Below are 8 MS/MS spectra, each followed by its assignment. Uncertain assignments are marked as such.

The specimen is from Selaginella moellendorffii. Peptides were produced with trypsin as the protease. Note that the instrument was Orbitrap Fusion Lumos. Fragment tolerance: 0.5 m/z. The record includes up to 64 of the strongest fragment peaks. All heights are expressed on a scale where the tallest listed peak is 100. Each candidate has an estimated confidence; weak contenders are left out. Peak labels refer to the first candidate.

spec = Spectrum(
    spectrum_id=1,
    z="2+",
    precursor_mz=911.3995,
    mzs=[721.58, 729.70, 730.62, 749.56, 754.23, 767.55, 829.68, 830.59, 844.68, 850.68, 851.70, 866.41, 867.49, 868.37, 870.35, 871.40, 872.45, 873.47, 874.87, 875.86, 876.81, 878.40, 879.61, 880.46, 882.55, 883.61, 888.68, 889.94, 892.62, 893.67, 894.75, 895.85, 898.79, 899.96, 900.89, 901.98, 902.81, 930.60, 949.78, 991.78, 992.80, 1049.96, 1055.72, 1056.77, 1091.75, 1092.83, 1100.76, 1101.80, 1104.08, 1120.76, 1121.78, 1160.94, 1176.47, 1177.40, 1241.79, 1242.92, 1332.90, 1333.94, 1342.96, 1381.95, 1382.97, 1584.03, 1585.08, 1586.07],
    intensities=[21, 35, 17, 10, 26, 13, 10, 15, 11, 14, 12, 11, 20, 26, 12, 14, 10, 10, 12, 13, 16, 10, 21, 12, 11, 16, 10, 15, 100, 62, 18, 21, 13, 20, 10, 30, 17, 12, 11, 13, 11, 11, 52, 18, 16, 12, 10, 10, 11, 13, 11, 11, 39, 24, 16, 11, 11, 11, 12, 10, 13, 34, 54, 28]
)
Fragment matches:
y8: 892.62
y9 +Y: 1055.72
y10 +W: 1241.79
y11 +T: 1342.96
b6: 767.55
b7 +Y: 930.60
b6-H2O: 749.56
y8 iso1: 893.67
y9 iso1: 1056.77
y10 iso1: 1242.92
Proposed peptide: M(+15.99)GFQTWYPEAGEAYR - 45%

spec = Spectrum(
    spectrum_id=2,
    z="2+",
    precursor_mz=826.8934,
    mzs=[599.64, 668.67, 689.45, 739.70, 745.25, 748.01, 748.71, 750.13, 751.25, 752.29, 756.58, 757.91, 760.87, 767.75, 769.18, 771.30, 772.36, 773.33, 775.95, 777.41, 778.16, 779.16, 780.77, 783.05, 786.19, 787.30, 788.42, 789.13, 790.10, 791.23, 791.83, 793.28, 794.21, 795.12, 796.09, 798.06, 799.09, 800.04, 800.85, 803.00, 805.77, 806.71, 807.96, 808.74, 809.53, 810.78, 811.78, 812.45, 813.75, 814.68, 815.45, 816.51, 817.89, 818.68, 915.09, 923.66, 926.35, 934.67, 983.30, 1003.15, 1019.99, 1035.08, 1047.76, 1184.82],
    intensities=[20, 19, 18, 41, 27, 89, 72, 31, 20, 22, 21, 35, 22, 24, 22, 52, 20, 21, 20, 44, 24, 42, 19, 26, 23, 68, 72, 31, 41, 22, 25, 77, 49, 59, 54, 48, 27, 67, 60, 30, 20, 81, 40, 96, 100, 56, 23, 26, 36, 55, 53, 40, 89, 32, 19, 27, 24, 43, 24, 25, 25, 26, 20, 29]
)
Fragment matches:
y6: 750.13
y13++: 748.01
p-H2O++: 817.89
y6 iso1: 751.25
Proposed peptide: SAPVNHLSPETDEEK - 65%

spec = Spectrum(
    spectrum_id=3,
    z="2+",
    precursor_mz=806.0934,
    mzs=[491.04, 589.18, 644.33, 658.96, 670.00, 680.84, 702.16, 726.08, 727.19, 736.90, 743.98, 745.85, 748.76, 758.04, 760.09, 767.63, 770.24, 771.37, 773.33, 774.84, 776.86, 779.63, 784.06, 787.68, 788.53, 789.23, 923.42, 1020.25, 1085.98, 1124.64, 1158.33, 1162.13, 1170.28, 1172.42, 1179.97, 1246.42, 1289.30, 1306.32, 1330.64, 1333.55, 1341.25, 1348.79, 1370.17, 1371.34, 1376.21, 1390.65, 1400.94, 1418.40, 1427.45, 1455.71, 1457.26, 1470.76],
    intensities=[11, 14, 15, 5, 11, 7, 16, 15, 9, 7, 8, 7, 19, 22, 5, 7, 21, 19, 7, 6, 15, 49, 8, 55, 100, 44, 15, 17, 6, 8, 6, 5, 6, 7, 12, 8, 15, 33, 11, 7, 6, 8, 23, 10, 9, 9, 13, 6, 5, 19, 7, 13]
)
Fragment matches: none
Proposed peptide: no reliable match

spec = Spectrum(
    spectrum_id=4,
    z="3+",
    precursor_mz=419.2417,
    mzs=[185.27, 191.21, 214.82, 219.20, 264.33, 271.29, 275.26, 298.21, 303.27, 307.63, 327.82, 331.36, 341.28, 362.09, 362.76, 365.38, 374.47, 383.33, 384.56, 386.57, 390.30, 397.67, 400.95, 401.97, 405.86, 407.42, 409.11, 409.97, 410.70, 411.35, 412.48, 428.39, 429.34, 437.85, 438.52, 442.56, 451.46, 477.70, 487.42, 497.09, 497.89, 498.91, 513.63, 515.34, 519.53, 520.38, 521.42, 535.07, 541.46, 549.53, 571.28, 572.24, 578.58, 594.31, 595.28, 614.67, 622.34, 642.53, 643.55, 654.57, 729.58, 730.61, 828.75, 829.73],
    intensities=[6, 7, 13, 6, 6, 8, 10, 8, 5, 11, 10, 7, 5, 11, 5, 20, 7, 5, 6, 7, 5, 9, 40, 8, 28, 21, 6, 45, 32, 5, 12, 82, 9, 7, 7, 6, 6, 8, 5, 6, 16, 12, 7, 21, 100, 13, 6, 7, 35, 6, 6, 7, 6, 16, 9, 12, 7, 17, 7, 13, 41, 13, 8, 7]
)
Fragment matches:
y3 +VGR: 331.36
y4 +P: 428.39
y4++: 214.82
y5++ +V: 264.33
y6 +D: 642.53
b5: 515.34
b7 +VD: 729.58
b7++: 365.38
b8 +V: 828.75
b11++ +PVG: 541.46
y4-NH3: 411.35
b8-H2O++: 405.86
a5: 487.42
y4 iso1: 429.34
y6 iso1: 643.55
b7 iso1: 730.61
Proposed peptide: RTGSIVDVPVGR - 85%
Monoisotopic mass: 1254.7044 Da

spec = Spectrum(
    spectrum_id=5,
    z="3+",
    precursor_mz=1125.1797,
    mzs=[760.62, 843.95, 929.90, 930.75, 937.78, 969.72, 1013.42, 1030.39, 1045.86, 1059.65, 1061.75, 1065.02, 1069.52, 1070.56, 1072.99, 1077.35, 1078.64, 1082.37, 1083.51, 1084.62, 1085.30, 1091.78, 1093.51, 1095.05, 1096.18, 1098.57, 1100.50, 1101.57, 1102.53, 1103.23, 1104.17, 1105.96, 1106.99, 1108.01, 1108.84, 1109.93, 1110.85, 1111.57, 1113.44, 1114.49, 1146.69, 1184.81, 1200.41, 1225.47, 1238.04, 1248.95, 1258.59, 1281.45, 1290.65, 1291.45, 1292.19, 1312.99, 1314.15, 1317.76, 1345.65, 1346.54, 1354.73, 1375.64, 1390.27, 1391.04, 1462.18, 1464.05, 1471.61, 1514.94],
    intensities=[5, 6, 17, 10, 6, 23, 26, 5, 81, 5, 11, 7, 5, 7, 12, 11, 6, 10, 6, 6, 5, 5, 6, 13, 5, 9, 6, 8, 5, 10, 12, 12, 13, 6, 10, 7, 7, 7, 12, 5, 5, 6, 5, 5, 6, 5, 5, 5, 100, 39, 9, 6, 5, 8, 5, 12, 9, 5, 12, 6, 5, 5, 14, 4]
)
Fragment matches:
y17++: 969.72
y18++ +S: 1013.42
y19++ +L: 1069.52
y20++ +S: 1113.44
y27++: 1471.61
y28++ +S: 1514.94
y30+++ +NS: 1077.35
y20-H2O++: 1104.17
b26-H2O++: 1346.54
Proposed peptide: GSNSSYAQPSGLSLSPDM(+15.99)DHLYIADSESSSVR - 30% / PEGSEELESEPEGTEEELESEERPNTRKR at M+1 - 5%

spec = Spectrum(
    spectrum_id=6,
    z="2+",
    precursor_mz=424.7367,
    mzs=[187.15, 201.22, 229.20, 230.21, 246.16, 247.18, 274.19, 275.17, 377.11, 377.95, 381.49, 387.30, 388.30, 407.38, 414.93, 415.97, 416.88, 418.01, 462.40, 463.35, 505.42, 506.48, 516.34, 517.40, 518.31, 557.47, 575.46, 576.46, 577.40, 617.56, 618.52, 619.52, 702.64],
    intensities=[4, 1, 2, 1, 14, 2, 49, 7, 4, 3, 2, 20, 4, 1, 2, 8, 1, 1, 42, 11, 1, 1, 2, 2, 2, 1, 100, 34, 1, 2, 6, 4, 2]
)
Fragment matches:
y4: 462.40
y5 +L: 575.46
y6++ +W: 381.49
b2 +SW: 274.19
b3 +L: 387.30
b6 +PFA: 702.64
a2: 246.16
p-H2O++: 415.97
b3 iso1: 388.30
y4 iso1: 463.35
y5 iso1: 576.46
Proposed peptide: SWLPFAK - 75%

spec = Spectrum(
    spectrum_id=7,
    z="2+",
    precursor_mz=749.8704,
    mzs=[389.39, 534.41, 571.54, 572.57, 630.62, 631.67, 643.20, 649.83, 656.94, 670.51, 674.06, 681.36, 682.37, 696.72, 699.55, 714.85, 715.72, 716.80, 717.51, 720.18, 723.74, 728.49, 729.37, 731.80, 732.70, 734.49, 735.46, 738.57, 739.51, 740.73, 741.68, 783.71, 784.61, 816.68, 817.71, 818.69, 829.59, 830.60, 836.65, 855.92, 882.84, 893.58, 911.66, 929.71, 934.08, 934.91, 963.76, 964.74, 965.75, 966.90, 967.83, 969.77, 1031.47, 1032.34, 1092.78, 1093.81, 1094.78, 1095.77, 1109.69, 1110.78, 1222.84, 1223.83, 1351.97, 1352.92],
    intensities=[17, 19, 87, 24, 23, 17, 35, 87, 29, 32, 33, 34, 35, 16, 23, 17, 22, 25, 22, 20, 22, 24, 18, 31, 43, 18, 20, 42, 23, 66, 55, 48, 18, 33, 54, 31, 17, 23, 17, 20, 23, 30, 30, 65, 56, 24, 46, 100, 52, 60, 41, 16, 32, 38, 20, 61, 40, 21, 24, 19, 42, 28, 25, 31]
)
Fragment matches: none
Proposed peptide: no reliable match

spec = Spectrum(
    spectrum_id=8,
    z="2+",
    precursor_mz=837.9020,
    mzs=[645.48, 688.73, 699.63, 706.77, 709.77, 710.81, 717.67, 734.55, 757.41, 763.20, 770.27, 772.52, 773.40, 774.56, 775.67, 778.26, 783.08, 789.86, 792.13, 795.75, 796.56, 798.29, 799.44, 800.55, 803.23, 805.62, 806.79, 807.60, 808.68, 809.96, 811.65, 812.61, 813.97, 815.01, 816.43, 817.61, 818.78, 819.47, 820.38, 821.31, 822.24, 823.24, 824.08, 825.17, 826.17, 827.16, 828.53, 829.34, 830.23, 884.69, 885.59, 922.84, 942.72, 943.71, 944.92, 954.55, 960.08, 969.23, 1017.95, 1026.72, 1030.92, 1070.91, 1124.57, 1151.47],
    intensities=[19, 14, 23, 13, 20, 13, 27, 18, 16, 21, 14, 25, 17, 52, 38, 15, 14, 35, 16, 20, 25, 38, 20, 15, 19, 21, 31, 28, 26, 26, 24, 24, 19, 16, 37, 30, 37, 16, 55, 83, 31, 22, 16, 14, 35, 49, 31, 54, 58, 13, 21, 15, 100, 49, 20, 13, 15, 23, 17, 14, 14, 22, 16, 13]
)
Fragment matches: none
Proposed peptide: no confident match